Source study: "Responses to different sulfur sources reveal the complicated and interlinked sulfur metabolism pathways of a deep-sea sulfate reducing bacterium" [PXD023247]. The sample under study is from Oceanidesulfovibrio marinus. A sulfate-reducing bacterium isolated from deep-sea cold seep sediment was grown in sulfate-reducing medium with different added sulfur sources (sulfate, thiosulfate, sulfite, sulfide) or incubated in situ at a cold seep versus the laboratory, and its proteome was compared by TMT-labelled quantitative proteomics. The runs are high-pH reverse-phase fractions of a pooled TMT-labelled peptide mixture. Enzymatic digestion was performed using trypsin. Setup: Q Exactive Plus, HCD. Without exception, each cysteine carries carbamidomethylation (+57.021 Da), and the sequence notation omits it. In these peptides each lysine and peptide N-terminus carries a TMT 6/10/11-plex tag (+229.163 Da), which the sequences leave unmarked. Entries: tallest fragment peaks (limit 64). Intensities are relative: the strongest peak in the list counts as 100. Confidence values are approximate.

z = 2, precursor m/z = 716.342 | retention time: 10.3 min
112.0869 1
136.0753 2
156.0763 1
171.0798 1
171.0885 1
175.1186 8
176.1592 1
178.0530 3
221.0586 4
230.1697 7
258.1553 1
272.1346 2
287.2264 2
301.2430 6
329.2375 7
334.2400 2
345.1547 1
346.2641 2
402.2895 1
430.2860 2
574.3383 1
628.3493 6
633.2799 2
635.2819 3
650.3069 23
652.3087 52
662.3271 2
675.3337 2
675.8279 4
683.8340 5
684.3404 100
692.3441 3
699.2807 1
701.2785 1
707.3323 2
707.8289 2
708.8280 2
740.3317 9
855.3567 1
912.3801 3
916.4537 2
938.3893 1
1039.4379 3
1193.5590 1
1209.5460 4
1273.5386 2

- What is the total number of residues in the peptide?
  Length: 10 residues.

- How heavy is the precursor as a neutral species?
  1430.669 Da. Working: subtract the proton mass 1.00728 from the m/z, then multiply by 2.

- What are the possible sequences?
  VTM[+15.9949]DSSNYNR
Chance of being right: 99%

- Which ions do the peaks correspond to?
  112.0869 [immonium R-NH3]; 136.0753 [immonium Y]; 175.1186 [y1]; 230.1697 [tag ion]; 272.1346 [y2-NH3]; 301.2430 [a1]; 329.2375 [b1]; 402.2895 [a2]; 430.2860 [b2]; 628.3493 [b4-CH4SO]; 635.2819 [y5-H2O]; 684.3404 [precursor-CH4SO 2+]; 692.3441 [b4]; 707.3323 [precursor-H2O 2+]; 707.8289 [precursor-NH3 2+]; 740.3317 [y6]; 855.3567 [y7]; 916.4537 [b7-CH4SO]; 938.3893 [y8-CH4SO]; 1039.4379 [y9-CH4SO]; 1193.5590 [b9-CH4SO]